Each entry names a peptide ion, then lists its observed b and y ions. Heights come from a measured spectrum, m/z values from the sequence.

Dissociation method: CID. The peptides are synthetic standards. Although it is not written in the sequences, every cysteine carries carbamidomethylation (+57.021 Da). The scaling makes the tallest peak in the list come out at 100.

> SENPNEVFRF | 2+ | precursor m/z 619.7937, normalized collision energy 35
1073.501/3 (b9)
1022.505/28 (y8)
917.400/9 (b8)
908.462/67 (y7)
811.410/4 (y6)
770.332/12 (b7)
697.367/5 (y5)
671.263/7 (b6)
576.278/2 (y9^2+)
568.324/17 (y4)
542.221/2 (b5)
537.254/46 (b9^2+)
511.756/100 (y8^2+)
469.256/28 (y3)
454.735/25 (y7^2+)
406.208/2 (y6^2+)
331.125/8 (b3)
322.187/20 (y2)
217.082/16 (b2)

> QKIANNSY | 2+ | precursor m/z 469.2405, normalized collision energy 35
809.415/6 (y7)
756.400/48 (b7)
681.320/52 (y6)
669.368/16 (b6)
568.236/23 (y5)
555.325/13 (b5)
497.199/42 (y4)
441.282/45 (b4)
405.211/13 (y7^2+)
383.156/26 (y3)
378.704/52 (b7^2+)
370.245/100 (b3)
335.188/10 (b6^2+)
269.113/45 (y2)
182.081/87 (y1)

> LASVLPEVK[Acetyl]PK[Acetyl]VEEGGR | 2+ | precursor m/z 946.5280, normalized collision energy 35
1603.894/1 (b14)
1521.827/5 (y13)
1408.743/100 (y12)
1345.809/5 (b12)
1311.690/2 (y11)
1246.741/2 (b11)
1182.648/6 (y10)
1083.579/25 (y9)
979.582/13 (b9)
913.474/61 (y8)
889.986/3 (y16^2+)
854.467/4 (y15^2+)
816.421/1 (y7)
810.951/2 (y14^2+)
809.477/6 (b8)
761.417/18 (y13^2+)
710.408/2 (b7)
704.875/39 (y12^2+)
646.315/3 (y6)
547.247/6 (y5)
484.313/8 (b5)
418.204/1 (y4)
371.229/3 (b4)

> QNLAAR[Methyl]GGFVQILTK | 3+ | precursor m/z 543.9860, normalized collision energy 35
962.567/2 (y9)
905.545/2 (y8)
848.524/5 (y7)
751.446/7 (y14^2+)
742.423/3 (b14^2+)
725.405/3 (b7)
701.456/26 (y6)
694.425/49 (y13^2+)
691.899/5 (b13^2+)
668.384/4 (b6)
637.883/86 (y12^2+)
635.357/25 (b12^2+)
602.387/100 (y5)
578.815/6 (b11^2+)
566.846/28 (y10^2+)
514.785/13 (b10^2+)
498.267/9 (b5)
481.787/32 (y9^2+)
474.329/9 (y4)
465.251/11 (b9^2+)
453.276/8 (y8^2+)
427.230/2 (b4)
424.766/9 (y7^2+)
391.717/3 (b8^2+)
363.206/4 (b7^2+)
361.245/10 (y3)
356.193/26 (b3)
351.231/14 (y6^2+)
301.697/6 (y5^2+)
248.160/10 (y2)
243.109/9 (b2)
181.126/4 (y3^2+)

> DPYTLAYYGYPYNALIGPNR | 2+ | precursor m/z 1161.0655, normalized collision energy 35
1935.916/2 (b17)
1878.895/18 (b16)
1844.933/2 (y16)
1765.811/4 (b15)
1731.849/8 (y15)
1660.812/13 (y14)
1652.727/3 (b14)
1581.690/2 (b13)
1497.749/32 (y13)
1467.647/2 (b12)
1334.685/55 (y12)
1277.664/24 (y11)
1207.531/59 (b10)
1114.600/100 (y10)
1103.552/7 (y19^2+)
1055.026/2 (y18^2+)
1044.467/24 (b9)
1017.548/3 (y9)
987.446/46 (b8)
973.494/3 (y17^2+)
854.484/6 (y8)
824.383/28 (b7)
740.441/5 (y7)
669.404/6 (y6)
661.319/17 (b6)
590.282/2 (b5)
557.804/4 (y10^2+)
556.320/8 (y5)
477.198/2 (b4)
443.236/30 (y4)
386.215/2 (y3)

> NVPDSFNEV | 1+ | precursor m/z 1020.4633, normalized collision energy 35
906.420/2 (y8)
903.384/11 (b8)
807.352/100 (y7)
774.342/2 (b7)
660.299/3 (b6)

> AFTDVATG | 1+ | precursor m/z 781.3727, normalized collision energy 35
710.336/1 (y7)
706.341/100 (b7)
605.293/84 (b6)
563.267/5 (y6)
534.256/51 (b5)
462.219/1 (y5)
435.187/6 (b4)
320.160/1 (b3)

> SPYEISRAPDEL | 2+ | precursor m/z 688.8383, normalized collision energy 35
1245.575/2 (b11)
1192.584/14 (y10)
1116.532/8 (b10)
1029.521/23 (y9)
904.452/100 (b8)
900.479/49 (y8)
833.415/53 (b7)
787.394/71 (y7)
700.362/21 (y6)
677.314/3 (b6)
645.322/22 (y11^2+)
623.291/48 (b11^2+)
596.796/20 (y10^2+)
590.282/21 (b5)
558.770/8 (b10^2+)
544.261/41 (y5)
515.264/2 (y9^2+)
501.256/3 (b9^2+)
477.198/26 (b4)
473.224/52 (y4)
452.730/2 (b8^2+)
450.743/1 (y8^2+)
376.171/2 (y3)
348.155/6 (b3)
261.145/5 (y2)

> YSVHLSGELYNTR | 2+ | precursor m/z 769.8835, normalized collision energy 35
1364.648/1 (b12)
1263.600/3 (b11)
1189.596/11 (y10)
1149.557/5 (b10)
1052.537/56 (y9)
986.494/7 (b9)
939.453/100 (y8)
873.410/9 (b8)
852.421/37 (y7)
795.400/4 (y6)
744.367/2 (b7)
688.352/9 (y12^2+)
687.346/14 (b6)
666.357/14 (y5)
644.836/16 (y11^2+)
600.314/30 (b5)
595.302/59 (y10^2+)
553.273/10 (y4)
487.230/15 (b4)
437.209/2 (b8^2+)
390.210/3 (y3)
350.171/2 (b3)
251.103/4 (b2)